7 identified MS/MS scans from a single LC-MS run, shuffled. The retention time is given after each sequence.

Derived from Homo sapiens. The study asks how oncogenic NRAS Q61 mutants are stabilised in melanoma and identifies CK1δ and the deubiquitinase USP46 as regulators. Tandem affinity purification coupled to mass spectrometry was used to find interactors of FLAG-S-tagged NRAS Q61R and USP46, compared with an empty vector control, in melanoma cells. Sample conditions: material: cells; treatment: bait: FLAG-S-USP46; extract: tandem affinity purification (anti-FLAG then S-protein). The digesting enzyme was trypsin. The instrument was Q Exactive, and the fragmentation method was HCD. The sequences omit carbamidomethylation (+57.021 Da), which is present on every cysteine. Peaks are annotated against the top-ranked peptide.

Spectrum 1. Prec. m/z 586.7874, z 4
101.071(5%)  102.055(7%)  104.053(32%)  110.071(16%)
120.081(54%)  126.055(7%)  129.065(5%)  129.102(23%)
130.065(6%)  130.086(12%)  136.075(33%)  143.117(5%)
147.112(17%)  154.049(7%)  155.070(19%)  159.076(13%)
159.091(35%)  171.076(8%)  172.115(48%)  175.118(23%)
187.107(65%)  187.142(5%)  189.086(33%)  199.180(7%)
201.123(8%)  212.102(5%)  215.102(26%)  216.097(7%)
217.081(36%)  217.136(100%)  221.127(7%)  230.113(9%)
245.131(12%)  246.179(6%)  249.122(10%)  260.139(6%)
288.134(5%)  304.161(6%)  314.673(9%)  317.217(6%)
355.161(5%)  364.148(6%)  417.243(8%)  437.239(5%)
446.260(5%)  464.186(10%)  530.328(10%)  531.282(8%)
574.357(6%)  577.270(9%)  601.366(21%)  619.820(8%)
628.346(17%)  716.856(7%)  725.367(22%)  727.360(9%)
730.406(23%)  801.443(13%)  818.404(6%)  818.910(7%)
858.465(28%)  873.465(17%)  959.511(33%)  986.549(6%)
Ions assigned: 147.112 = y(1) | 246.179 = y(2) | 317.217 = y(3) | 446.260 = y(4) | 574.357 = y(5) | 873.465 = y(8) | 437.239 = y(8)^2 | 986.549 = y(9) | 619.820 = y(11)^2 | 725.367 = y(13)^2 | 818.404 = y(14)^2 | 245.131 = b(2) | 129.102 = y(1)-18 | 130.086 = y(1)-17 | 716.856 = y(13)-17^2 | 217.136 = a(2) | 364.148 = int. SEF | 464.186 = int. PNHD | 577.270 = int. PNHDL | 102.055 = imm. E | 104.053 = imm. M | 110.071 = imm. H | 120.081 = imm. F | 159.091 = imm. W | 818.910 = y(14)^2 M+1
First choice: MISEFTWPNHDLPSDKEAVK
Chance of being right: 0.99
RT (min): 61.5

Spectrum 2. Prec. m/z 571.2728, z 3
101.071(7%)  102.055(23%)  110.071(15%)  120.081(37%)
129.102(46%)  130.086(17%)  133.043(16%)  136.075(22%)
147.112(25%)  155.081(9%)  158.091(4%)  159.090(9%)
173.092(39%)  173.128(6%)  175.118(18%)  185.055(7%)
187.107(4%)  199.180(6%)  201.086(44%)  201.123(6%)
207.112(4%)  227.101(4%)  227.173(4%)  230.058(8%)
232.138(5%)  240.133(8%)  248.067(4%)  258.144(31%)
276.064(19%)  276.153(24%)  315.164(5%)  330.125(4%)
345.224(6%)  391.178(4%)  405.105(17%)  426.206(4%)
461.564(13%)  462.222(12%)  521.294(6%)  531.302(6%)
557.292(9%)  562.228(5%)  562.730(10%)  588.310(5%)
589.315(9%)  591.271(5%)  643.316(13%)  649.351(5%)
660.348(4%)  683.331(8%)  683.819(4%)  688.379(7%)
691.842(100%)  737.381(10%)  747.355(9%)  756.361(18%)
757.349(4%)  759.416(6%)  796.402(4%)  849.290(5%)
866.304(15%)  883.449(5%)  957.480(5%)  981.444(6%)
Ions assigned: 175.118 = y(1) | 232.138 = y(2) | 345.224 = y(3) | 531.302 = y(4) | 660.348 = y(5) | 957.480 = y(8) | 557.292 = y(9)^2 | 643.316 = y(11)^2 | 691.842 = y(12)^2 | 461.564 = y(12)^3 | 756.361 = y(13)^2 | 201.086 = b(2) | 330.125 = b(3) | 462.222 = b(9)^2 | 158.091 = y(1)-17 | 683.331 = y(12)-17^2 | 747.355 = y(13)-18^2 | 173.092 = a(2) | 426.206 = int. PGDR | 102.055 = imm. E | 159.090 = imm. W
First choice: AEEPGDRPAEEWLGR
Chance of being right: 0.99
Probably co-isolated: SRPFTVAASFQSTSVK (3+), giving 147.112 = y(1) | 521.294 = y(5) | 649.351 = y(6) | 688.379 = b(6) | 759.416 = b(7) | 883.449 = y(8)
RT (min): 52.4

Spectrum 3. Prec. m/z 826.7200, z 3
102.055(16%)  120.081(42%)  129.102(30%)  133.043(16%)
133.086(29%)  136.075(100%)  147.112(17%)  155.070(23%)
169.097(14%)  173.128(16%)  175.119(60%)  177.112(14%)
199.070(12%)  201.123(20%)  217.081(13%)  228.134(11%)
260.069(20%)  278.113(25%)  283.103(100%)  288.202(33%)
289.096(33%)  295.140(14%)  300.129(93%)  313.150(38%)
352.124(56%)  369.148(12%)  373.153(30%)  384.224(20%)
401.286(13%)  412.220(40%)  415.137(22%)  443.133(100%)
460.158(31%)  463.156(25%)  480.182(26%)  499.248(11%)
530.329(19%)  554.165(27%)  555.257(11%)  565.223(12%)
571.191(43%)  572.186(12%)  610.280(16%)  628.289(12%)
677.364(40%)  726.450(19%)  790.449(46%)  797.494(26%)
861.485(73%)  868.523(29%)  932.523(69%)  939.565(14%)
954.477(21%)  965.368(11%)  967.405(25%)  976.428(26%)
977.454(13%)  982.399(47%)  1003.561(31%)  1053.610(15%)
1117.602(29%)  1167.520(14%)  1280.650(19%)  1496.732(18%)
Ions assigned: 175.119 = y(1) | 288.202 = y(2) | 401.286 = y(3) | 530.329 = y(4) | 677.364 = y(5) | 790.449 = y(6) | 861.485 = y(7) | 932.523 = y(8) | 1003.561 = y(9) | 1117.602 = y(10) | 1496.732 = y(13) | 954.477 = y(17)^2 | 283.103 = b(3) | 443.133 = b(4) | 571.191 = b(5) | 982.399 = b(9) | 726.450 = y(6)-64 | 868.523 = y(8)-64 | 939.565 = y(9)-64 | 554.165 = b(5)-17 | 965.368 = b(9)-17 | 415.137 = a(4) | 199.070 = int. SE-18 | 217.081 = int. SE | 278.113 = int. YN | 289.096 = int. CQ | 295.140 = int. PTN-18 | 313.150 = int. PTN | 412.220 = int. PTNV | 460.158 = int. GNCQ | 499.248 = int. PTNVS | 628.289 = int. PTNVSE | 102.055 = imm. E | 133.043 = imm. C(cam) | 136.075 = imm. Y
First choice: (-17.03)-QGNCQPTNVSEYNAAALM(+15.99)ELLR
Chance of being right: 0.99
RT (min): 81.5

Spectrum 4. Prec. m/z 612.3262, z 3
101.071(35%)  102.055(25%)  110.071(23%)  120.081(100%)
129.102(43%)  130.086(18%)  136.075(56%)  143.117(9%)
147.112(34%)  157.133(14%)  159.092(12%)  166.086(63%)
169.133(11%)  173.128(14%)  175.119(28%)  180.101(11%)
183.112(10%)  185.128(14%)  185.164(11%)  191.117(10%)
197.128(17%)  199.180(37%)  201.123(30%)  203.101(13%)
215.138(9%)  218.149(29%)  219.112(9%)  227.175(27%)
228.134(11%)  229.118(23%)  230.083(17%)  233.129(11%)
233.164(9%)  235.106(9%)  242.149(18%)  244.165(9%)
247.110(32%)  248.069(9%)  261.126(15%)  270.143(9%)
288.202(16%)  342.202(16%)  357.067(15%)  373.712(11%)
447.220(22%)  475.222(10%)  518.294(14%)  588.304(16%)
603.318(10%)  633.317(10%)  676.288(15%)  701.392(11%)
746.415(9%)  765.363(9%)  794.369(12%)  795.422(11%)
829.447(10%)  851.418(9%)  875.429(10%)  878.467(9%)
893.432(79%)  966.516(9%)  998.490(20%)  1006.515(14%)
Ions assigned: 147.112 = y(1) | 218.149 = y(2) | 518.294 = y(5) | 633.317 = y(6) | 893.432 = y(8) | 447.220 = y(8)^2 | 1006.515 = y(9) | 247.110 = b(2) | 475.222 = b(4) | 588.304 = b(5) | 701.392 = b(6) | 829.447 = b(7) | 129.102 = y(1)-18 | 130.086 = y(1)-17 | 201.123 = y(2)-17 | 875.429 = y(8)-18 | 183.112 = b(2)-64 | 342.202 = int. LDL | 676.288 = int. PYDKGD | 101.071 = imm. Q | 136.075 = imm. Y
First choice: VM(+15.99)LDLLQIPYDKGDAK
Chance of being right: 0.99
RT (min): 69.5

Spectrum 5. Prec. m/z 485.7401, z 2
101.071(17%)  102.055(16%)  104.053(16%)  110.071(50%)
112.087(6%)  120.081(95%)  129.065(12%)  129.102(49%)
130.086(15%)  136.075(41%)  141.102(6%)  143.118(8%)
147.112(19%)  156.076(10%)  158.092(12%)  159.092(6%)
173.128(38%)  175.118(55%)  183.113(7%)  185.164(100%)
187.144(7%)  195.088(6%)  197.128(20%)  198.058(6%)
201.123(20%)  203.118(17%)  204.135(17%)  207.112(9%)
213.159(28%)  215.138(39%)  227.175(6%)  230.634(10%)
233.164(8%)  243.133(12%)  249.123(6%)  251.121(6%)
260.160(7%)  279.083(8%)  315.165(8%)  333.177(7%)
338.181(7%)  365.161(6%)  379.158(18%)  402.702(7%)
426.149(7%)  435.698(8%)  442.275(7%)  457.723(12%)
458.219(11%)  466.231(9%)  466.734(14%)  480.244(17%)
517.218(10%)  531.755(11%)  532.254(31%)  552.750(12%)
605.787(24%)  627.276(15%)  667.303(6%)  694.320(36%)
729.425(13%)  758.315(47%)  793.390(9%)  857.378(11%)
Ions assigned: 147.112 = y(1) | 204.135 = y(2) | 333.177 = y(3) | 480.244 = y(4) | 627.276 = y(5) | 758.315 = y(6) | 857.378 = y(7) | 213.159 = b(2) | 129.102 = y(1)-18 | 130.086 = y(1)-17 | 315.165 = y(3)-18 | 694.320 = y(6)-64 | 793.390 = y(7)-64 | 185.164 = a(2) | 426.149 = int. MM(+15.99)F | 102.055 = imm. E | 104.053 = imm. M | 120.081 = imm. F
First choice: LVMM(+15.99)FEGK
Chance of being right: 0.95
RT (min): 49.5

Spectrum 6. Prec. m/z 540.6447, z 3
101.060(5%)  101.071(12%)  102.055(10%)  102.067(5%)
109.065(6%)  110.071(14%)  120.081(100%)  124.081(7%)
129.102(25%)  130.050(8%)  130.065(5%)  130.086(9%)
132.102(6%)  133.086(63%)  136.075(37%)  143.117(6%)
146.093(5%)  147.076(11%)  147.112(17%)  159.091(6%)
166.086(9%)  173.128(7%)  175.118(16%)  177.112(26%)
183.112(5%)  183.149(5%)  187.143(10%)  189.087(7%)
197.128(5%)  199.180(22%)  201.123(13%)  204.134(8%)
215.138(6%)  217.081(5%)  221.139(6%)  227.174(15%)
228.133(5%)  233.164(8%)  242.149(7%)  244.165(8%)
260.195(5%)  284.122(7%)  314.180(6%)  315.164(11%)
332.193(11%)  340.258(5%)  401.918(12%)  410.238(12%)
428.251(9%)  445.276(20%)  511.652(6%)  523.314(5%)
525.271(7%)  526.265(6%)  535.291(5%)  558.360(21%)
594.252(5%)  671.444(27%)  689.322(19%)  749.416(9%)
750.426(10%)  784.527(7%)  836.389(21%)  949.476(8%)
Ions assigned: 147.112 = y(1) | 204.134 = y(2) | 332.193 = y(3) | 445.276 = y(4) | 558.360 = y(5) | 671.444 = y(6) | 784.527 = y(7) | 526.265 = b(5) | 689.322 = b(6) | 836.389 = b(7) | 949.476 = b(8) | 129.102 = y(1)-18 | 130.086 = y(1)-17 | 314.180 = y(3)-18 | 315.164 = y(3)-17 | 428.251 = y(4)-17 | 199.180 = int. IL-28 | 227.174 = int. IL | 242.149 = int. LQ | 284.122 = int. PAD | 340.258 = int. ILI | 594.252 = int. PADYF | 101.071 = imm. Q | 120.081 = imm. F | 136.075 = imm. Y
First choice: NKPADYFILILQGK
Chance of being right: 0.99
RT (min): 77.8

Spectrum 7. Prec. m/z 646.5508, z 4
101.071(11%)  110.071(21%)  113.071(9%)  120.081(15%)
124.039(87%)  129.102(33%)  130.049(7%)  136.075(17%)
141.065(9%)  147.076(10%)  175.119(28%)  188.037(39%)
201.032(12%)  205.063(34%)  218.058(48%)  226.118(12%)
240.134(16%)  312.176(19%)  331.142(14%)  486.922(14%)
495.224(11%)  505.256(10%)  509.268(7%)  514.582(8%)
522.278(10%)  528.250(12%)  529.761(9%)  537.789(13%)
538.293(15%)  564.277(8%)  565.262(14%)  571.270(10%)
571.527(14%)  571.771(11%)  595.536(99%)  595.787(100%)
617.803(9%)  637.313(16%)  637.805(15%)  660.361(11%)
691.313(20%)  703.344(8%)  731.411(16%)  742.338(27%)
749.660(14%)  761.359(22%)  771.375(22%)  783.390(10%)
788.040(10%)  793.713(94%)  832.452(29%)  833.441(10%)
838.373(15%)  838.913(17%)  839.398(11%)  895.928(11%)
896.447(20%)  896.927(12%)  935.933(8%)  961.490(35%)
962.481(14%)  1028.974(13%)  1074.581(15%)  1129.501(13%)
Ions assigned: 175.119 = y(1) | 312.176 = y(2) | 528.250 = y(4) | 691.313 = y(5) | 838.373 = y(6) | 1129.501 = y(9) | 565.262 = y(9)^2 | 742.338 = y(12)^2 | 495.224 = y(12)^3 | 935.933 = y(15)^2 | 1028.974 = y(17)^2 | 761.359 = y(19)^3 | 571.270 = y(19)^4 | 793.713 = y(20)^3 | 595.536 = y(20)^4 | 205.063 = b(2) | 141.065 = b(2)-64 | 509.268 = int. PPQSV | 101.071 = imm. Q | 110.071 = imm. H | 120.081 = imm. F | 136.075 = imm. Y | 595.787 = y(20)^4 M+1
First choice: GM(+15.99)PPQSVVCKPQEPGHFYSEHR
Chance of being right: 0.99
RT (min): 39.9